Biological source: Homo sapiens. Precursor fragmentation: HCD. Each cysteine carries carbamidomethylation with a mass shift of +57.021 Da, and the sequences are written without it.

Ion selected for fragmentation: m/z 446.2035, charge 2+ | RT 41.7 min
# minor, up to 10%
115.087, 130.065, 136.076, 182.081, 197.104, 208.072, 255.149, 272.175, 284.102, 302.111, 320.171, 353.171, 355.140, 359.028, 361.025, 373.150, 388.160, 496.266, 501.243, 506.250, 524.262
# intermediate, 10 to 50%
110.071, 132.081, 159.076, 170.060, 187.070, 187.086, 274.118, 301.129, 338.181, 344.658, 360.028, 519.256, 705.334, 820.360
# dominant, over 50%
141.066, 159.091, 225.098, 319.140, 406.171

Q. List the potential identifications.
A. ADWLSHY, 99%

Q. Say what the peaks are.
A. 182.081 is y1, 319.140 is y2, 406.171 is y3, 519.256 is y4, 705.334 is y5, 353.171 is y5(2+), 820.360 is y6, 187.070 is b2, 373.150 is b3, 301.129 is y2-H2O, 388.160 is y3-H2O, 501.243 is y4-H2O, 355.140 is b3-H2O, 159.076 is a2, 197.104 is internal SH-CO, 225.098 is internal SH, 274.118 is internal DW-CO, 302.111 is internal DW, 320.171 is internal LSH-H2O, 338.181 is internal LSH, 524.262 is internal WLSH, 110.071 is imm. H, 136.076 is imm. Y, 159.091 is imm. W